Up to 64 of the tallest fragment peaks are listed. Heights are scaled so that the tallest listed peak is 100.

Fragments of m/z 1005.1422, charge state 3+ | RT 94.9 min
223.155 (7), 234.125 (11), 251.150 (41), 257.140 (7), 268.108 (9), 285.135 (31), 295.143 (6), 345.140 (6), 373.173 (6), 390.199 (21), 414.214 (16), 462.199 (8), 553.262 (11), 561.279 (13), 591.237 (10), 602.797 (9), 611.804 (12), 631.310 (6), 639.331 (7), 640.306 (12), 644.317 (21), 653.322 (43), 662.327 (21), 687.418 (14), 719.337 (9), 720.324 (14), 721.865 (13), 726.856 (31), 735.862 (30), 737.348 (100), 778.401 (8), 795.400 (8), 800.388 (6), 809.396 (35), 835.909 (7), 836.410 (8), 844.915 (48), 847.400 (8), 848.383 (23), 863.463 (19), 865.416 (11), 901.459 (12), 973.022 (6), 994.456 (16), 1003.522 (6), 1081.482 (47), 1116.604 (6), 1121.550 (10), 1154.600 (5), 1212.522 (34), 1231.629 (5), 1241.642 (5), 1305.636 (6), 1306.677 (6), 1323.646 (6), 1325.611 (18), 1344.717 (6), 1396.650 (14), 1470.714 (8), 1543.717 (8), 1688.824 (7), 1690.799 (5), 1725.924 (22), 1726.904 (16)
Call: LHYIGH[Carbamidomethyl]SQGATTFFALMSEQPSYNEK (70%)
Peak assignments: y6 737.348, b15++ 844.915, y9 1081.482, b12-H2O++ 653.322, b2 251.150, b14++ 809.396, y10 1212.522, b13-H2O++ 726.856, b13++ 735.862, y7-NH3 848.383, b12++ 662.327, y3 390.199, y11 1325.611, b3 414.214, y8 994.456, y12 1396.650, y6-NH3 720.324, b10++ 561.279, b16++ 901.459, b11++ 611.804, y4 553.262, b10 1121.550, b11-H2O++ 602.797, y6-H2O 719.337, y7-H2O 847.400, y13 1543.717, b6 778.401, internal PSYN 462.199, b15-H2O++ isotope 836.410, b13 1470.714, b15-H2O++ 835.909, a2 223.155, b15 1688.824, b12-H2O 1305.636, b12 1323.646, y3-NH3 373.173, internal SEQ 345.140, b14-H2O++ 800.388, internal FF 295.143

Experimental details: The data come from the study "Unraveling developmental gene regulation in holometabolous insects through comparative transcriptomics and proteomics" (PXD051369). The sample material stems from Bombyx mori. Experimental condition: material: whole animal; time: egg, freshly laid (white); stage: egg. Digestion protease: trypsin. Run on Orbitrap Exploris 480, fragmented with HCD.